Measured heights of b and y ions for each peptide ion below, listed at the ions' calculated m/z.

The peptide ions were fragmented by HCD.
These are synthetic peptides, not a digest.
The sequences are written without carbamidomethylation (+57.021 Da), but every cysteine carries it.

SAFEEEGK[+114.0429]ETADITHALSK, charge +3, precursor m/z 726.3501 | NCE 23
147.113	6	y1
159.076	23	b2
234.145	6	y2
306.145	21	b3
347.229	3	y3
418.266	5	y4
435.187	13	b4
442.745	3	y8++
528.788	11	y10++
555.325	10	y5
564.230	8	b5
593.309	8	y11++
611.765	3	b10++
656.373	21	y6
693.273	6	b6
704.797	5	b12++
742.889	44	y13++
769.457	10	y7
807.410	47	y14++
871.931	84	y15++
884.484	23	y8
936.453	94	y16++
955.521	13	y9
972.453	10	b17++
992.432	5	b8
1009.987	100	y17++
1056.568	8	y10
1185.611	5	y11

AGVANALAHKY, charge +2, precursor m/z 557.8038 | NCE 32
129.066	11	b2
182.081	73	y1
228.134	100	b3
299.171	30	b4
310.176	59	y2
408.722	14	y7++
413.214	14	b5
444.240	49	y8++
447.235	58	y3
484.251	11	b6
493.775	21	y9++
518.272	51	y4
522.285	27	y10++
597.336	4	b7
631.356	39	y5
702.393	44	y6
805.432	8	b9
816.436	72	y7
887.473	87	y8
986.542	6	y9
1043.563	5	y10

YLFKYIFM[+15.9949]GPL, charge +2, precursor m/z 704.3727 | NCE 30
229.155	100	y2
277.155	40	b2
286.176	58	y3
424.223	11	b3
433.212	16	y4
552.318	16	b4
561.788	2	b8++
580.280	19	y5
590.299	2	b9++
693.364	4	y6
715.381	16	b5
828.465	18	b6
856.427	5	y7
975.534	12	b7
984.522	10	y8
1122.569	8	b8
1131.591	29	y9
1179.591	19	b9
1244.675	3	y10

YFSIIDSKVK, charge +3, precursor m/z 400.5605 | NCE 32
147.113	23	y1
231.158	23	y4++
246.181	30	y2
288.671	2	y5++
311.139	30	b2
345.213	8	y6++
374.276	15	y3
398.171	20	b3
401.755	4	y7++
445.271	4	y8++
461.308	60	y4
576.335	87	y5
689.419	100	y6
802.503	14	y7
889.535	13	y8

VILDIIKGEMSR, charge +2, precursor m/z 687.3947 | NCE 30
213.160	100	b2
326.244	44	b3
441.271	10	b4
524.776	1	y9++
554.355	11	b5
667.439	2	b6
707.350	42	y6
820.435	40	y7
1048.546	59	y9
1161.630	42	y10

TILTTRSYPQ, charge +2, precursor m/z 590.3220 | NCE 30
147.076	30	y1
215.139	65	b2
244.129	78	y2
328.223	6	b3
343.713	3	b6++
387.229	6	b7++
407.193	13	y3
429.271	3	b4
483.256	4	y8++
494.225	2	y4
517.287	2	b9++
530.318	13	b5
686.420	34	b6
751.373	16	y6
773.452	41	b7
852.421	50	y7
936.515	31	b8
965.505	100	y8

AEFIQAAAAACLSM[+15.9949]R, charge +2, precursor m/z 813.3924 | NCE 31
175.119	12	y1
201.087	42	b2
322.154	6	y2
348.155	100	b3
409.186	16	y3
461.239	18	b4
519.247	2	y10++
522.270	11	y4
583.276	4	y11++
589.298	9	b5
660.335	16	b6
682.301	28	y5
731.372	14	b7
753.338	49	y6
802.409	10	b8
824.375	58	y7
873.446	3	b9
895.412	68	y8
966.450	74	y9
1037.487	76	y10
1165.545	61	y11
1278.629	9	y12
1425.698	3	y13

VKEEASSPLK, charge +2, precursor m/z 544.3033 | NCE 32
147.113	32	y1
228.171	13	b2
260.197	6	y2
357.213	3	b3
357.250	27	y3
444.282	9	y4
486.256	3	b4
494.769	4	y9++
531.314	11	y5
557.293	3	b5
602.351	17	y6
828.410	2	b8
860.436	100	y8
941.494	17	b9